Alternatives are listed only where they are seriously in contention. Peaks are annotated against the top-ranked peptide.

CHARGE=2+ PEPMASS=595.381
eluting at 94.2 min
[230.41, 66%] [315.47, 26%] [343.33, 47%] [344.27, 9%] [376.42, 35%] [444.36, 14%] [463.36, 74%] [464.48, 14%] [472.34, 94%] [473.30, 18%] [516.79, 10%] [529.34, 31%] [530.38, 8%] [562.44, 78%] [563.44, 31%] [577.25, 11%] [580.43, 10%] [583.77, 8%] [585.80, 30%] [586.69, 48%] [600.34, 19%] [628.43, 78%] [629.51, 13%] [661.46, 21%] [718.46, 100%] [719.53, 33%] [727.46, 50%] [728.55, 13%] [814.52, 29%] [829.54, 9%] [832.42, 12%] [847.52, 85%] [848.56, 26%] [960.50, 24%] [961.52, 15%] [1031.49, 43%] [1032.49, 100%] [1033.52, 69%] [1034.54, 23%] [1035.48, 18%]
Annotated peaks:
b1	343.33
y1	376.42
a2	444.36
y2	463.36
y2 isotope	464.48
b2	472.34
b2 isotope	473.30
b3	529.34
b3 isotope	530.38
y3	562.44
y3 isotope	563.44
precursor-H2O++	586.69
b4	628.43
b4 isotope	629.51
y4	661.46
y5	718.46
y5 isotope	719.53
b5	727.46
b5 isotope	728.55
b6	814.52
y6-H2O	829.54
y6	847.52
y6 isotope	848.56
Leading candidate: (+229.16)-LEGVVSK(+229.16)
ID confidence: secure
Molecular formula: C48[13C]8H98N10[15N]2O15
Theoretical neutral mass: 1188.7484 Da
Share of listed intensity explained: 66%
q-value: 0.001
Source protein: Ephrin type-A receptor 2 (Epha2, Q03145)
Taxon: Mus musculus
Measured neutral mass: 1188.747 Da
Order not fixed by the main ion series: none

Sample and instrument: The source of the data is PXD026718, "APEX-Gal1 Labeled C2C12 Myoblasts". Organism(s): Mus musculus. Protein cleavage by trypsin. Peptides were fragmented with CID and the spectra were recorded on Orbitrap Fusion. Fragment m/z values are accurate only to about 0.5.